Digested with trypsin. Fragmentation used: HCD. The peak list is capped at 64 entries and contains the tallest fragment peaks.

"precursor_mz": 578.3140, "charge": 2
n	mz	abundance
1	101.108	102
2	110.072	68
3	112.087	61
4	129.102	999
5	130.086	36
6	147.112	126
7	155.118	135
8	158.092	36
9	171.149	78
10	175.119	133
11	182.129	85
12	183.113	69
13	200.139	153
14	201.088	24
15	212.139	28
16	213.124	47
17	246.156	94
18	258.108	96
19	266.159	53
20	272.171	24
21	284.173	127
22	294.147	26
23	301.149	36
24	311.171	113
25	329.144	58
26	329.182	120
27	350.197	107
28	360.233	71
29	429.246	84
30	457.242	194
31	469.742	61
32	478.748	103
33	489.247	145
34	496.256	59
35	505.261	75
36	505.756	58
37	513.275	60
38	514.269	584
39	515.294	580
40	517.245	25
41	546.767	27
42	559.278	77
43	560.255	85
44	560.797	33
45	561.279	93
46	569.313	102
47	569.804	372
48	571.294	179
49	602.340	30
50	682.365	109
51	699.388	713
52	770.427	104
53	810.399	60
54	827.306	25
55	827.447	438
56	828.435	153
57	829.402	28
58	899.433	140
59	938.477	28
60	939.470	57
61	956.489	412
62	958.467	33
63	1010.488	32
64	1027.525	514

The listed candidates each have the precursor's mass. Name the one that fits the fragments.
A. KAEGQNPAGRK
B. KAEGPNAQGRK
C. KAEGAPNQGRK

C
For the b and y ions, the match counts are 11 for A, 11 for B and 15 for C.

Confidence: 99%
Marked peaks: a1 = 101.108 | imm R-NH3 = 112.087 | y1-H2O = 129.102 | y1-NH3 = 130.086 | y1 = 147.112 | b2-H2O = 182.129 | b2-NH3 = 183.113 | b2 = 200.139 | internal AE = 201.088 | internal AEG = 258.108 | b3-H2O = 311.171 | internal AEGA = 329.144 | b3 = 329.182 | y6^2 = 350.197 | y3 = 360.233 | a5 = 429.246 | b5 = 457.242 | y9-H2O^2 = 469.742 | y9^2 = 478.748 | b10-H2O^2 = 496.256 | b10^2 = 505.261 | y10-NH3^2 = 505.756 | y10^2 = 514.269 | p-H2O^2 = 569.313 | p-NH3^2 = 569.804 | y5 = 602.340 | y6-NH3 = 682.365 | y6 = 699.388 | y7 = 770.427 | y8 = 827.447 | y9-H2O = 938.477 | y9-NH3 = 939.470 | y9 = 956.489 | y10 = 1027.525